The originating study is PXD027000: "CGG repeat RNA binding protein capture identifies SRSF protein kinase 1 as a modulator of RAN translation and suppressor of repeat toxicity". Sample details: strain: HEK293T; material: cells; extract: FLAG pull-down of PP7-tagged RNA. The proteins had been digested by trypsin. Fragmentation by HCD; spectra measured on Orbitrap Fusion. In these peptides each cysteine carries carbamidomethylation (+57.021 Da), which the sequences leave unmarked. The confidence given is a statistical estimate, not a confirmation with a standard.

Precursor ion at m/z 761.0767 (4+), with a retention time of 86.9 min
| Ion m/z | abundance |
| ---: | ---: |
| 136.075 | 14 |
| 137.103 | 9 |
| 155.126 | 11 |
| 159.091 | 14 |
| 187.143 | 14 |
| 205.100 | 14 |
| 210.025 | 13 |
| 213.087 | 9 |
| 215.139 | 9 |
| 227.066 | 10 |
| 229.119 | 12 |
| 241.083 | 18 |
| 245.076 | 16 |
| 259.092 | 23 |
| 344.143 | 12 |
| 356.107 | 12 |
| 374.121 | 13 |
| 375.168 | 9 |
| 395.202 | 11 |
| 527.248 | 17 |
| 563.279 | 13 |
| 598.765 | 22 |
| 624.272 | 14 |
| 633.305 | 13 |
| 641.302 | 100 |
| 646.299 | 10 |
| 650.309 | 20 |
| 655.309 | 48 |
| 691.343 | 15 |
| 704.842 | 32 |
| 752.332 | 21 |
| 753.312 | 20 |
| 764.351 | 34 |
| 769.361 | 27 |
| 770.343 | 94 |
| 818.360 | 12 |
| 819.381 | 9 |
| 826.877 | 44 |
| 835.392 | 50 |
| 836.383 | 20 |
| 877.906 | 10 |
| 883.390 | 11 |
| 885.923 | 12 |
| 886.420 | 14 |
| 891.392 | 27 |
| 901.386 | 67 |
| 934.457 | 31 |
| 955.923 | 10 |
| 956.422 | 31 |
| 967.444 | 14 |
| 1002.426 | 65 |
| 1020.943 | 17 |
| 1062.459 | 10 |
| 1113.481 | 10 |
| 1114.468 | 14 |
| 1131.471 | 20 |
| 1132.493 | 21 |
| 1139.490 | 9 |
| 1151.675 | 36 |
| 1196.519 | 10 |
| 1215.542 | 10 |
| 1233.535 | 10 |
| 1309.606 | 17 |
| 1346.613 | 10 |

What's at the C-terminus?
K, that is, lysine.

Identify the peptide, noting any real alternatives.
WTHDK[+8.0142]YQGDGIVEDEEETMENNEEK[+8.0142] [secure, 99%]

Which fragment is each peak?
y5 641.30, y6 770.34, y7 901.39, y8 1002.43, b11^2 655.31, b14^2 826.88, b12^2 704.84, b15^2 891.39, b13^2 769.36, internal EE 259.09, b10^2 598.77, y6-H2O 752.33, y6-NH3 753.31, y9 1131.47, internal EE-H2O 241.08, y4 527.25, b11 1309.61, internal ED 245.08, y5-NH3 624.27, b7 967.44, immonium Y 136.08, immonium W 159.09, internal EDE 374.12, internal VE 229.12, internal EDE-H2O 356.11, b14-NH3^2 818.36, internal VED 344.14, y1 155.13, y3-H2O 395.20, b10 1196.52, b16^2 955.92, b11-H2O^2 646.30, b18-NH3^2 1062.46, y9-H2O 1113.48, internal ED-H2O 227.07, b9 1139.49

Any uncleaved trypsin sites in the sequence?
No missed sites.

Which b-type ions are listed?
b7, b9, b10, b11, b12, b13, b14, b15 and b16.

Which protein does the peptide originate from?
Bcl-2-associated transcription factor 1 (BCLAF1, Q9NYF8), residues 887 to 911.

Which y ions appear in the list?
y1, y4, y5, y6, y7, y8 and y9.